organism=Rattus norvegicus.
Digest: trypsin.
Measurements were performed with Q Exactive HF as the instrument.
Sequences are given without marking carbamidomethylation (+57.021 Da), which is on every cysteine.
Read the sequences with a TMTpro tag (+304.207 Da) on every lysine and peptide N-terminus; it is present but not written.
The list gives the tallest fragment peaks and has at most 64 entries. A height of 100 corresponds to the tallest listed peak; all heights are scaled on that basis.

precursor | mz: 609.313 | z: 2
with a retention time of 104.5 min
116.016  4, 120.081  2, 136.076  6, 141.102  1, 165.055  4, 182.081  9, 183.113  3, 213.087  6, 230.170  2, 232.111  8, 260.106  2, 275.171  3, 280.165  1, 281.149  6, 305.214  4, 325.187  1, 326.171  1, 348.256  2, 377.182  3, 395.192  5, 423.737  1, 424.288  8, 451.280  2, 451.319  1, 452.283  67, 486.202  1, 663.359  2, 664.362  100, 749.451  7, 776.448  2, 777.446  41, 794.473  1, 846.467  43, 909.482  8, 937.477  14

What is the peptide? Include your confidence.
FPDLCVY (99%)

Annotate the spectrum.
| m/z | ion |
|---|---|
| 120.081 | immonium F |
| 136.076 | immonium Y |
| 182.081 | y1 |
| 213.087 | int PD |
| 232.111 | int CV-CO |
| 260.106 | int CV |
| 281.149 | y2 |
| 305.214 | tag ion |
| 326.171 | int PDL |
| 424.288 | a1 |
| 452.283 | b1 |
| 486.202 | int PDLC |
| 664.362 | b3 |
| 749.451 | a4 |
| 777.446 | b4 |
| 909.482 | a5 |
| 937.477 | b5 |

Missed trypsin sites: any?
No, none.

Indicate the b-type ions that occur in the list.
b1, b3, b4 and b5.

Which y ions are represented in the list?
y1 and y2.

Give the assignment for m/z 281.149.
m/z 281.149 = y2; the last 2 residues (VY), charge 1+.